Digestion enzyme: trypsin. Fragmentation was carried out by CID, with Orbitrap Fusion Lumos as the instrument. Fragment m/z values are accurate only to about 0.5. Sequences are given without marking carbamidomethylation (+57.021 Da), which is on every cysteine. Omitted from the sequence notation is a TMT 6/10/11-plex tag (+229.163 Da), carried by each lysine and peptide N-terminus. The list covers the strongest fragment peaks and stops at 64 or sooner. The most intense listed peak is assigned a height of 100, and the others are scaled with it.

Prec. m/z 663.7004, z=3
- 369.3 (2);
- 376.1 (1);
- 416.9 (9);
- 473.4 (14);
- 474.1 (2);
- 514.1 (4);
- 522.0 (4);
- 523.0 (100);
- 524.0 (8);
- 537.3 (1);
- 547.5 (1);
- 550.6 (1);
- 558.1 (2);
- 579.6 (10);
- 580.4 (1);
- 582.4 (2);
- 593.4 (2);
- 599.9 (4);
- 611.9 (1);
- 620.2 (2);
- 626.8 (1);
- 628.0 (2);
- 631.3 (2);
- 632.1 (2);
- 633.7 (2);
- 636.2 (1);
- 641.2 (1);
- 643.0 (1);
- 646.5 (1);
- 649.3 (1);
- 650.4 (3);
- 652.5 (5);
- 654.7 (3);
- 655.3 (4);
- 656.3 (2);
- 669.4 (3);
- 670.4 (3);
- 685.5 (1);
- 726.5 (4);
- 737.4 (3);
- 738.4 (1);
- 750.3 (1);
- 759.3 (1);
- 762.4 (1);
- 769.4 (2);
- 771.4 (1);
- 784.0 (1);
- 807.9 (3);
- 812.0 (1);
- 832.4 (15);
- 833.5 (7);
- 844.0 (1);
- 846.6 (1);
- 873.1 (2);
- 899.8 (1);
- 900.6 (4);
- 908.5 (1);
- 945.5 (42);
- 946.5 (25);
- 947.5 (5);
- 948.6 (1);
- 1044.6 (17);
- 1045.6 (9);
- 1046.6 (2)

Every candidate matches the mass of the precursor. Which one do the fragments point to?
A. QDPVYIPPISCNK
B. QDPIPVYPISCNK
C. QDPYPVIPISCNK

The answer is A. In terms of matched b and y ions, the counts are 14 for A, 8 for B and 9 for C.

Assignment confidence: confident
Assignments: b5²⁺ or y5-H2O²⁺ 416.9, b6²⁺ or b2 473.4, b7²⁺ 522.0, y7²⁺ 523.0, y8²⁺ 579.6, y3 650.4, b4 669.4, y4 737.4, y4 13C 738.4, b5 832.4, b6 945.5, b6 13C 946.5, y7 1044.6, y7 13C 1045.6